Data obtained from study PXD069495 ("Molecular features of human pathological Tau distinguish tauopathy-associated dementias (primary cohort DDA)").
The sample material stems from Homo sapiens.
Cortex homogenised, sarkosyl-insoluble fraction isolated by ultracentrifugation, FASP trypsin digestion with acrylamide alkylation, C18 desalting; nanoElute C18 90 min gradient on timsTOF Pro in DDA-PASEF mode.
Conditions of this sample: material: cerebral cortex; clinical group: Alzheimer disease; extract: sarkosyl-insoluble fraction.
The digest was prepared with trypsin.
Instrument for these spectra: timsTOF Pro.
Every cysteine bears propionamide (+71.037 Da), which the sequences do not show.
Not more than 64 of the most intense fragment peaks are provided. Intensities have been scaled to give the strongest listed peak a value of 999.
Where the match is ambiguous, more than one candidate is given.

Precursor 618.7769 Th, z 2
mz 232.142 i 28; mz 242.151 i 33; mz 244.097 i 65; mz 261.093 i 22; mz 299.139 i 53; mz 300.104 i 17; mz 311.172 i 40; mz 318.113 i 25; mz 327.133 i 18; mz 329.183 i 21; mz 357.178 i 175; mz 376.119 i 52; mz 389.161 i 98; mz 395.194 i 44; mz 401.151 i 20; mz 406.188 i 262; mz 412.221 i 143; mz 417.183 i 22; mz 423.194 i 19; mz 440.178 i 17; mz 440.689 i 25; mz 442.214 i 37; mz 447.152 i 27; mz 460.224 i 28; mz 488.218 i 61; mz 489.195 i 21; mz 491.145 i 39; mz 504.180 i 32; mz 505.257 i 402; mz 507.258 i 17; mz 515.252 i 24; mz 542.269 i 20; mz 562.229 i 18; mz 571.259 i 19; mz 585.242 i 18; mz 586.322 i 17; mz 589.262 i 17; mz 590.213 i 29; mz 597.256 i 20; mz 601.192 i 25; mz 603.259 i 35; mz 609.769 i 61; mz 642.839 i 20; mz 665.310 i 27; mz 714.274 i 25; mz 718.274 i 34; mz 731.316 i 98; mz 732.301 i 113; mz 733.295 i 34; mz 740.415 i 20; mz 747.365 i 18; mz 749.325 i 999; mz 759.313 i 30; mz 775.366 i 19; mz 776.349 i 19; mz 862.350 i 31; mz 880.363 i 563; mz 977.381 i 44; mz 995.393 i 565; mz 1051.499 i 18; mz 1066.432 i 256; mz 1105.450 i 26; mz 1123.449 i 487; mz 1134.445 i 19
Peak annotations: {"232.142": "y2+ +GR", "406.188": "y3+ +C", "505.257": "y4+ +V", "749.325": "y6+ +ED", "880.363": "y7+ +M", "440.689": "y7++", "995.393": "y8+ +D", "1066.432": "y9+ +A", "1123.449": "y10+ +G", "562.229": "y10++", "242.151": "b3+ +LGA", "357.178": "b4+ +D", "488.218": "b5+ +M", "732.301": "b7+ +ED", "389.161": "y3-NH3+", "603.259": "y5-NH3+", "731.316": "y6-H2O+", "862.350": "y7-H2O+", "977.381": "y8-H2O+", "489.195": "y8-H2O++", "1105.450": "y10-H2O+", "714.274": "b7-H2O+", "329.183": "a4+", "460.224": "a5+", "609.769": "precursor-H2O++", "261.093": "internal ME", "318.113": "internal ADM", "376.119": "internal DME", "491.145": "internal DMED"}
Best match: LGADMEDVCGR
Confidence: 99%
Could also be: n/a
Modified residues: only the fixed ones
Theoretical neutral mass: 1235.5275 Da
Protein: Apolipoprotein E (APOE, P02649)
Location: 122-132
Observed mass: 1235.539 Da